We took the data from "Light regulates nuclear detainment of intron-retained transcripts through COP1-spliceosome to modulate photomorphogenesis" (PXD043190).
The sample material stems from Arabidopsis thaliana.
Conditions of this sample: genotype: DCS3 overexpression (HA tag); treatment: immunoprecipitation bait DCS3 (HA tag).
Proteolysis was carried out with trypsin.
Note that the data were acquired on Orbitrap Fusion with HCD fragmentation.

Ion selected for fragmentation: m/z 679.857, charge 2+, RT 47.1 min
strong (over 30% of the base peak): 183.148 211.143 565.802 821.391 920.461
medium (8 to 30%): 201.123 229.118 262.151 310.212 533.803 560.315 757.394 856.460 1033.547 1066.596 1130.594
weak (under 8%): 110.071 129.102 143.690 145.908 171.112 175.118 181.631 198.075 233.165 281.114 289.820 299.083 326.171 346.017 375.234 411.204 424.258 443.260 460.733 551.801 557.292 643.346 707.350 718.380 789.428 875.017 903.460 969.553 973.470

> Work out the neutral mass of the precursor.
1357.699 Da, from (m/z − 1.00728) × 2.

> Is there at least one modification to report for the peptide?
Modified: yes (oxidation on M7).

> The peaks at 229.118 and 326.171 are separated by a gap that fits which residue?
Delta = 97.053; match: proline (P) (residue mass 97.053).

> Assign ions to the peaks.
{"175.118": "y1", "183.148": "int(PL-CO)", "201.123": "a2", "211.143": "int(PL)", "229.118": "b2", "262.151": "y2", "310.212": "int(PLV)", "326.171": "b3", "375.234": "y3", "411.204": "y7++", "424.258": "int(PLVN)", "460.733": "y8++", "533.803": "y10-CH4SO++", "557.292": "y10-NH3++", "560.315": "y5", "565.802": "y10++", "707.350": "y6", "757.394": "y7-CH4SO", "821.391": "y7", "856.460": "y8-CH4SO", "920.461": "y8", "1033.547": "y9", "1066.596": "y10-CH4SO", "1130.594": "y10"}

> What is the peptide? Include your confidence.
* VEPLVNM[+15.9949]GQISR: very high, 99%

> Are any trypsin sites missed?
Zero.